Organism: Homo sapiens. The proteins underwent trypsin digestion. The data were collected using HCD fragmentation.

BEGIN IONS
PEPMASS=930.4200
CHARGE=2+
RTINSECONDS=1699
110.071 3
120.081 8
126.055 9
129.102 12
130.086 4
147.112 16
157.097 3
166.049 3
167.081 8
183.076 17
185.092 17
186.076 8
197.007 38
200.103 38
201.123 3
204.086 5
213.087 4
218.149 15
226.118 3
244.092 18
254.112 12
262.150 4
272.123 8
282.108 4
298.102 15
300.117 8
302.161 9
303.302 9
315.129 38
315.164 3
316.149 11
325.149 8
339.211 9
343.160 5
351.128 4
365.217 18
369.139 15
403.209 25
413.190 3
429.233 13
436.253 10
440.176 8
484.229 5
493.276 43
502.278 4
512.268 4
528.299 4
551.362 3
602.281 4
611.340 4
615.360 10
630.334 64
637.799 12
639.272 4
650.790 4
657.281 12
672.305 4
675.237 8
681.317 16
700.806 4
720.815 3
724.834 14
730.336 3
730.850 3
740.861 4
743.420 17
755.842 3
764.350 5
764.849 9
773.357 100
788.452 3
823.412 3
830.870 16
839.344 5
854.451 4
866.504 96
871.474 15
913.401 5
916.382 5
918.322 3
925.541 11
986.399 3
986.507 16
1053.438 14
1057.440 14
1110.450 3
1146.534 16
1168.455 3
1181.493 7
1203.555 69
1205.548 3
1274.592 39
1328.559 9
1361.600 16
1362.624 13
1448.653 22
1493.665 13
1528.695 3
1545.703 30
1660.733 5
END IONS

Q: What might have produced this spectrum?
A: {"AQDPSSAGC(+57.02)DQIHGAFAK": 0.99}

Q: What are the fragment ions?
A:
110.071,imm H
120.081,imm F
129.102,y1-H2O
130.086,y1-NH3
147.112,y1
157.097,internal PS-CO
167.081,internal PS-H2O
183.076,b2-NH3
185.092,internal PS
200.103,b2
201.123,y2-NH3
213.087,internal DP
218.149,y2
244.092,internal QD
254.112,internal PSS-H2O
272.123,internal PSS
282.108,internal DPS-H2O
298.102,b3-NH3
300.117,internal DPS
315.129,b3
343.160,internal PSSA
365.217,y3
413.190,internal HGAF
436.253,y4
493.276,y5
602.281,y11^2
630.334,y6
637.799,y12^2
639.272,b7-H2O
657.281,b7
672.305,y13-H2O^2
681.317,y13^2
724.834,y14^2
743.420,y7
764.350,y15-H2O^2
764.849,y15-NH3^2
773.357,y15^2
830.870,y16^2
854.451,y8-NH3
871.474,y8
986.507,y9
1146.534,y10
1203.555,y11
1274.592,y12
1448.653,y14
1545.703,y15
1660.733,y16

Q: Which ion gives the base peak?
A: m/z 773.357 is assigned as y15^2, that is, the last 15 residues (PSSAGCDQIHGAFAK), charge 2+.

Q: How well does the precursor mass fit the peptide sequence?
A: Calculated m/z 930.4207 implies an error of -0.7 ppm.

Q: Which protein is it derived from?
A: Protein PRR14L (PRR14L, Q5THK1), residues 1495 to 1512.

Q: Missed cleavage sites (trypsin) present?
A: Zero missed sites.